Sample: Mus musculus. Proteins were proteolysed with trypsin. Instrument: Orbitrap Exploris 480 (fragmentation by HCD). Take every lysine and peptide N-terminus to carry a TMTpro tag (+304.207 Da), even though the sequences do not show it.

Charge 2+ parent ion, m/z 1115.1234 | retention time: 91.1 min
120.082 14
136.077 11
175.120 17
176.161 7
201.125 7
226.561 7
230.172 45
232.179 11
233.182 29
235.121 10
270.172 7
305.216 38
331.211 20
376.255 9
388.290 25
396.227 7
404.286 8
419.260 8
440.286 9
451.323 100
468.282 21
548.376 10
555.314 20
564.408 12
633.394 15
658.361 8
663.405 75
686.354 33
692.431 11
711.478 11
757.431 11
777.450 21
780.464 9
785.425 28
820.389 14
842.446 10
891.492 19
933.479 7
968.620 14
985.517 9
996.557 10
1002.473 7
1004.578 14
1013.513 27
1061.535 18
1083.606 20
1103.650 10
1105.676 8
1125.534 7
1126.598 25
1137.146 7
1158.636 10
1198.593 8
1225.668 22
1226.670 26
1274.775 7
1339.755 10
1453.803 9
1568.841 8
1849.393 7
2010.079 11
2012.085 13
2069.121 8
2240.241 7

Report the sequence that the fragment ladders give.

Precursor at m/z 1115.1234 and 2+, hence neutral mass 2228.232 Da.

y ladder as read from the C-terminus, with water plus a proton (19.018) as the base:
y1 451.323: +432.305 = K(+304.21)
y3 663.405: +212.082 = a gap consistent with D + P
y4 777.450: +114.045 = N
y5 891.492: +114.042 = N
y6 1004.578: +113.086 = L/I
y7 1103.650: +99.072 = V
Intact peptide (MH+) less the final y ion: 1125.59 = an unread stretch

Start at 1.007 (a proton) and follow the b series from the N-terminus:
b1 468.282: +467.275 = Y with the terminal +304.21
b2 555.314: +87.032 = S
b3 686.354: +131.040 = M
b4 785.425: +99.071 = V
b5 842.446: +57.021 = G
b7 1013.513: +171.067 = a gap consistent with G + N
b8 1126.598: +113.085 = L/I
b9 1225.668: +99.070 = V

Reading, N- to C-terminus: YSMVG[171.067 Da]LVLNN[212.082 Da]K (unresolved stretches are given as masses). Each L may be isoleucine.

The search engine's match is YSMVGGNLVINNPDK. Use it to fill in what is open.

171.067 Da is GN, whose residues add up to 171.064.
212.082 Da is PD, whose residues add up to 212.080.
Its calculated mass is 2228.212 Da, and the precursor gives 2228.232.

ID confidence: 99%
Assigned peaks:
  451.323 y1
  663.405 y3
  305.216 cleaved tag
  686.354 b3
  785.425 b4
  1013.513 b7
  1226.670 b9 isotope
  1126.598 b8
  1225.668 b9
  468.282 b1
  777.450 y4
  555.314 b2
  891.492 y5
  1004.578 y6
  136.077 immonium Y
  757.431 a4
  1103.650 y7
  842.446 b5
  440.286 a1
  985.517 a7
  658.361 a3